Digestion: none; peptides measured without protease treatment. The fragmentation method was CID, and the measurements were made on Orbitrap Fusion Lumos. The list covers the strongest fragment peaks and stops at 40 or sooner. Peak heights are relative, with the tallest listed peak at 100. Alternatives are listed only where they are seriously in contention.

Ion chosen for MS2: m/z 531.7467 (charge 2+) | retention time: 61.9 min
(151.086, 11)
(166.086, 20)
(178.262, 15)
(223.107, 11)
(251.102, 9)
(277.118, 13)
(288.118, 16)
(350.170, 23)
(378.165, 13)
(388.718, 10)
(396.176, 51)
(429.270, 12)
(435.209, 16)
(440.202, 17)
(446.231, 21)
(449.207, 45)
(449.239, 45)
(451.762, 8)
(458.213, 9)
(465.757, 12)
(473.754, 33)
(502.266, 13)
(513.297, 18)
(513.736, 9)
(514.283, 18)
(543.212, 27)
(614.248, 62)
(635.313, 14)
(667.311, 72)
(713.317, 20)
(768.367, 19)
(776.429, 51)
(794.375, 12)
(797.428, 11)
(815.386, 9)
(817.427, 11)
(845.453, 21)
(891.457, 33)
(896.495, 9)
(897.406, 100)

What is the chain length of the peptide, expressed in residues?
It has 9 residues.

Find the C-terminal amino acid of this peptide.
Phenylalanine [F].

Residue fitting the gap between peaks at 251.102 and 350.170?
The match is valine (V): gap 99.068, residue mass 99.068.

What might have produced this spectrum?
SYVVAM(ox)ETF
Probability: 0.99

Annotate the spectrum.
166.086 y1, 223.107 a2, 251.102 b2, 350.170 b3, 378.165 y3-H2O, 396.176 y3, 449.239 b4, 502.266 b5-H2O, 543.212 y4, 614.248 y5, 667.311 b6, 713.317 y6, 794.375 y7-H2O, 897.406 b8

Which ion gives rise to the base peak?
The identity of the m/z 897.406 peak is b8: the first 8 residues (SYVVAMET), charge 1+.

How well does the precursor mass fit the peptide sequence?
Taking 531.7443 as the calculated m/z, the error equals +4.6 ppm.